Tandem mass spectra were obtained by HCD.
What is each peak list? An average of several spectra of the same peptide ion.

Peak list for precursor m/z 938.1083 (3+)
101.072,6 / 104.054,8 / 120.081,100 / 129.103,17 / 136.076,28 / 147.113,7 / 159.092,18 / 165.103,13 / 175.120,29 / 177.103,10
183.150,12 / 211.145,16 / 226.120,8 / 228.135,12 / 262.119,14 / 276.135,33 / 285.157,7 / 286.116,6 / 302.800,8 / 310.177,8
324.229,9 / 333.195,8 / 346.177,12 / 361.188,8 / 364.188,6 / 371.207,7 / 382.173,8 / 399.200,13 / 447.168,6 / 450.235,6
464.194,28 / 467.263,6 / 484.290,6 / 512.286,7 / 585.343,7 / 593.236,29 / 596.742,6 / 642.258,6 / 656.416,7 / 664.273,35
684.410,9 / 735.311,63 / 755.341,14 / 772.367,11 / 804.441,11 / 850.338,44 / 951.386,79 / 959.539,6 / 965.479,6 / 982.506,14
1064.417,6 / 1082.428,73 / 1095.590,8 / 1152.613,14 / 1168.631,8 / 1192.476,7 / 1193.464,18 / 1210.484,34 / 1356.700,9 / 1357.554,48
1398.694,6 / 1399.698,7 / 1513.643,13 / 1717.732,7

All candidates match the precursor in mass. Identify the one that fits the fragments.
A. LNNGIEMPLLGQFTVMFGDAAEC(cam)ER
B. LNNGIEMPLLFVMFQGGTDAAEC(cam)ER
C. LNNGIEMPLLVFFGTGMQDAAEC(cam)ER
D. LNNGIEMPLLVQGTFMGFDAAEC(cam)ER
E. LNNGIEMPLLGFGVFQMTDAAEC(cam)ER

It's E: LNNGIEMPLLGFGVFQMTDAAEC(cam)ER.

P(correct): 99%
Interpreted peaks: 101.072 (immonium Q), 104.054 (immonium M), 120.081 (immonium F), 175.120 (y1+), 183.150 (int(PL-CO)), 211.145 (int(PL)), 228.135 (b2+), 262.119 (int(GFG)), 276.135 (int(FQ)), 285.157 (int(NGI)), 286.116 (int(NNG)), 324.229 (int(PLL)), 361.188 (int(GFGV)), 371.207 (a4+), 382.173 (b4-NH3+), 399.200 (b4+), 447.168 (y3-NH3+), 464.194 (y3+), 484.290 (a5+), 512.286 (b5+), 585.343 (int(PLLGFG)), 593.236 (y4+), 596.742 (y10-H2O++), 664.273 (y5+), 735.311 (y6+), 755.341 (b7-NH3+), 772.367 (b7+), 850.338 (y7+), 951.386 (y8+), 965.479 (b9-NH3+), 982.506 (b9+), 1064.417 (y9-H2O+), 1082.428 (y9+), 1095.590 (b10+), 1152.613 (b11+), 1192.476 (y10-H2O+), 1193.464 (y10-NH3+), 1210.484 (y10+), 1356.700 (b13+), 1357.554 (y11+), 1513.643 (y13+), 1717.732 (y15+)